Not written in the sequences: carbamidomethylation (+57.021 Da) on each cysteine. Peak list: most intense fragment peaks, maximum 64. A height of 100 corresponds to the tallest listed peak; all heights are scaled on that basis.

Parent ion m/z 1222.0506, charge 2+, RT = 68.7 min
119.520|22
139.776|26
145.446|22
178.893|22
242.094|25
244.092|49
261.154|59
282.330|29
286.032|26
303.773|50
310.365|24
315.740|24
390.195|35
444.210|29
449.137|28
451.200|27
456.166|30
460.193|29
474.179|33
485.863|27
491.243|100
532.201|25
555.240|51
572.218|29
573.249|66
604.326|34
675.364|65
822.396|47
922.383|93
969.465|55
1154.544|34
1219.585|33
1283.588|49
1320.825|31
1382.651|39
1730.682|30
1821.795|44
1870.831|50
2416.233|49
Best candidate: ETENVGSSQEVENAFM[Oxidation]ALTEGGK
How sure: 99%
Competing matches: none
Formula: C100H159N27O42S
Mass error: +0.4 ppm
Matched intensity: 56%
Backbone bonds with an ion: 12 of 22
Protein: Spectrin alpha chain, non-erythrocytic 1-like (LOC116308157, A0A6P8J9G7)
Neutral mass: 2442.087 Da
Order taken from the database: E1-N4, G6-E10, N13-A14, G21-K23
Assignments: int(EN) (244.092) | y3+ (261.154) | y4+ (390.195) | int(TENV) (444.210) | b4-H2O+ (456.166) | b4+ (474.179) | y5+ (491.243) | b5-H2O+ (555.240) | b5+ (573.249) | y6+ (604.326) | y7+ (675.364) | y8+ (822.396) | y9+ (969.465) | y11+ (1154.544) | y12-CH4SO+ (1219.585) | y12+ (1283.588) | y13+ (1382.651) | y18+ (1870.831)

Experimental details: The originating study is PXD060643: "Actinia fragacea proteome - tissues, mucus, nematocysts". Derived from Actinia fragacea. Sample conditions: extract: SDT buffer protein extract, trypsin digest. The peptides come from proteins digested with trypsin. Data were collected on Q Exactive HF.